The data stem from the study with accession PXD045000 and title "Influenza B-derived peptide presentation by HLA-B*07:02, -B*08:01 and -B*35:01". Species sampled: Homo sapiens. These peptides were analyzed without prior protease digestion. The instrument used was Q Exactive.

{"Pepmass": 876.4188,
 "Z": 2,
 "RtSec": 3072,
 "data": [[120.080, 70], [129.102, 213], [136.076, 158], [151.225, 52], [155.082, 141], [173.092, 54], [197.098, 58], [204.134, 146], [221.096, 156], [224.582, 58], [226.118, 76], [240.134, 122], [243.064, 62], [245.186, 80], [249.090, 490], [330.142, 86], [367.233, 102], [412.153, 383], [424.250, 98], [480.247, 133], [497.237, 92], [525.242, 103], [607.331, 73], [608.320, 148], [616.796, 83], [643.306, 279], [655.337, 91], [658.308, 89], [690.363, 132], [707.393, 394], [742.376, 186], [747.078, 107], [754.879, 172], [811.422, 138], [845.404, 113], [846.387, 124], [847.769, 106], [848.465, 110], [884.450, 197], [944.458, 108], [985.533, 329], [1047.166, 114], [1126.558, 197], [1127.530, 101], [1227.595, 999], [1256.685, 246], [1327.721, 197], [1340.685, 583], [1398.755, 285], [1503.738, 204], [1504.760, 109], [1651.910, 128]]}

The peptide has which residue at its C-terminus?
Glycine (G)

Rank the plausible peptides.
1. M(+15.99)TYITNQAAVYFEKG (secure)

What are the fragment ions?
- y2, 204.134
- y4, 480.247
- y5, 643.306
- y6, 742.376
- y8, 884.450
- y10, 1126.558
- y11, 1227.595
- y12, 1340.685
- y13, 1503.738
- b2, 249.090
- b3, 412.153
- b4, 525.242
- a2, 221.096
- immonium F, 120.080
- immonium Y, 136.076